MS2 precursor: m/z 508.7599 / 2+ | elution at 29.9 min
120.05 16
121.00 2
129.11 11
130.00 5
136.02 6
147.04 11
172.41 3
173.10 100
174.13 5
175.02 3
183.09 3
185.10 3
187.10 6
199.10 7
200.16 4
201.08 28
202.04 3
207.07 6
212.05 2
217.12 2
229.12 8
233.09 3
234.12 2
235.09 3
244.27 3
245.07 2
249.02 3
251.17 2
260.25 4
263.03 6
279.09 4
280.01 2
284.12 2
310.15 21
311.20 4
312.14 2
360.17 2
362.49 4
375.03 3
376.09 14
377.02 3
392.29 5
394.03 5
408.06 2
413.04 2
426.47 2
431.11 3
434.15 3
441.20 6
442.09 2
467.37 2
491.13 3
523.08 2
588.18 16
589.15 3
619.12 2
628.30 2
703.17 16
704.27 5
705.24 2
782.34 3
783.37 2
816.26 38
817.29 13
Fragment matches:
* 120.05 = imm F
* 129.11 = y1-H2O
* 136.02 = imm Y
* 147.04 = y1
* 173.10 = a2
* 183.09 = b2-H2O
* 201.08 = b2
* 310.15 = y2
* 441.20 = y3
* 442.09 = y3 isotope
* 588.18 = y4
* 589.15 = y4 isotope
* 703.17 = y5
* 704.27 = y5 isotope
* 816.26 = y6
* 817.29 = y6 isotope
Sequences that fit:
1. SLLDFMYK (confident, 99%)
Modifications: none
Calculated monoisotopic mass: 1015.5049 Da
Precursor error: +0.4 ppm
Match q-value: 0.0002
Protein match: Sex determination protein fruitless (fru, Q8IN81)

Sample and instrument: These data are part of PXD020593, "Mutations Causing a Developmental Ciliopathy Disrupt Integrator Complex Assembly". Organisms in this study: Drosophila melanogaster and Homo sapiens. The sample: strain: S2. The peptides come from proteins digested with trypsin. Source instrument: Orbitrap Fusion. Fragment m/z values are accurate only to about 0.5.